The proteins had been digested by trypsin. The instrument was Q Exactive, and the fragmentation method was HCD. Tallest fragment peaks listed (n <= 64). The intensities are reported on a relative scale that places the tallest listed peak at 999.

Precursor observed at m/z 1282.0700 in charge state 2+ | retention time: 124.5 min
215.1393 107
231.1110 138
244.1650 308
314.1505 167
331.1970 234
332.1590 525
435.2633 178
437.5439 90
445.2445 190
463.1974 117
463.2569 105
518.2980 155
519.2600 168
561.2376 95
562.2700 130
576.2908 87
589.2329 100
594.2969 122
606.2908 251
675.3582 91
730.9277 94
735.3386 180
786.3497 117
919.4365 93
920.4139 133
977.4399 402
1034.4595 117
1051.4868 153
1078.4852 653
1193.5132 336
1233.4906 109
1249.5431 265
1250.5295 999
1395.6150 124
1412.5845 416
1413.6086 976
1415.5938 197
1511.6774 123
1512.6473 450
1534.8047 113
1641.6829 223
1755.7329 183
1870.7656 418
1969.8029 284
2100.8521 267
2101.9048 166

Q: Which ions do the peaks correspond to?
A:
244.1650,y2 +PK
331.1970,y3 +S
519.2600,y5 +GM
606.2908,y6 +S
735.3386,y7 +E
920.4139,y9 +GQ
977.4399,y10 +G
1078.4852,y11 +T
1193.5132,y12 +N[Deamidated]
1250.5295,y13 +G
1413.6086,y14 +Y
1512.6473,y15 +V
1641.6829,y16 +E
1755.7329,y17 +N
1870.7656,y18 +D
2100.8521,y20 +MV
463.2569,b4
594.2969,b5 +M
1051.4868,b9
2101.9048,b20
1233.4906,y13-17
231.1110,b2-18
332.1590,b3-18
445.2445,b4-18
576.2908,b5-18
675.3582,b6-18
1034.4595,b9-17
435.2633,a4
215.1393,int TI

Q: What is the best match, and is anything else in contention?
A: FTTIMVDNEVYGN[Deamidated]TGGQESGMSPK (very high)

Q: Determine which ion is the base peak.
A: The ion observed at m/z 1250.5295 is y13. It represents the last 13 residues (GNTGGQESGMSPK), charge 1+.

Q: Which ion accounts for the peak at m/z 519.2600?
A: The ion y5 gives the peak at m/z 519.2600; it corresponds to the last 5 residues (GMSPK), charge 1+.